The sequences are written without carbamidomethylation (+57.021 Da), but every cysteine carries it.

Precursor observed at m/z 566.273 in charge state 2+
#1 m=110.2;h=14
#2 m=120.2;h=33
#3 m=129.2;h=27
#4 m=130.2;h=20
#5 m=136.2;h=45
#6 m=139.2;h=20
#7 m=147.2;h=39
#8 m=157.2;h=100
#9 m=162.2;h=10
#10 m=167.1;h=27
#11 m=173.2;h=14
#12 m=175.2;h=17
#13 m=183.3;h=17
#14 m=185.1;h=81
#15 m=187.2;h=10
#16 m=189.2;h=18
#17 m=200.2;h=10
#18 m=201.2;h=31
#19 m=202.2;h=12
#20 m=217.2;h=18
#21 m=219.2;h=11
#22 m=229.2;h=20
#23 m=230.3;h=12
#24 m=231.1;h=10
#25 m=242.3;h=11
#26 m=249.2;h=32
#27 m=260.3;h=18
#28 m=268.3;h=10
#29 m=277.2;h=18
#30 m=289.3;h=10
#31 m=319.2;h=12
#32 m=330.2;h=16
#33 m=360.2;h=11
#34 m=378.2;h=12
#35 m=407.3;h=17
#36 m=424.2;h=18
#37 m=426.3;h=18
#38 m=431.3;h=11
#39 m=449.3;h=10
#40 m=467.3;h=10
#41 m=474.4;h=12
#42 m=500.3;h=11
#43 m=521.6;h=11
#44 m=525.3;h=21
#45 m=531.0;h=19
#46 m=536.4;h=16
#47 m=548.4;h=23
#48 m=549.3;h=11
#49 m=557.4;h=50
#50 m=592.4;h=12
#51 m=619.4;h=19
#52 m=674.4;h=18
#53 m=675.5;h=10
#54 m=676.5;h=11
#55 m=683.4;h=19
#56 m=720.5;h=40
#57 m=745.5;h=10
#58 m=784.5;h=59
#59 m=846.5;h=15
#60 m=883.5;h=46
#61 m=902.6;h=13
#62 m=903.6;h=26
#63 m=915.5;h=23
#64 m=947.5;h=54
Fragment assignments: 147.2 is y1 +K, 260.3 is y2 +L, 407.3 is y3 +F, 536.4 is y4 +E, 683.4 is y5 +M[Oxidation], 784.5 is y6 +T, 947.5 is y7 +Y, 474.4 is y7++, 185.1 is b2 +[Delta:H(2)C(2)]-AS, 449.3 is b4 +YT, 129.2 is y1-H2O, 242.3 is y2-H2O, 167.1 is b2-H2O, 330.2 is b3-H2O, 431.3 is b4-H2O, 157.2 is a2, 557.4 is precursor-H2O++, 120.2 is imm F, 136.2 is imm Y
Proposed peptide: [Delta:H(2)C(2)]-ASYTM[Oxidation]EFLK - fair
Neutral mass: 1130.531 Da

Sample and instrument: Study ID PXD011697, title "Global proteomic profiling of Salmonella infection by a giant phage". The analysed material came from Salmonella phage SPN3US. Proteins were proteolysed with trypsin. Instrument of acquisition: Orbitrap Fusion Lumos. The fragment scans are low resolution (about ±0.5 m/z).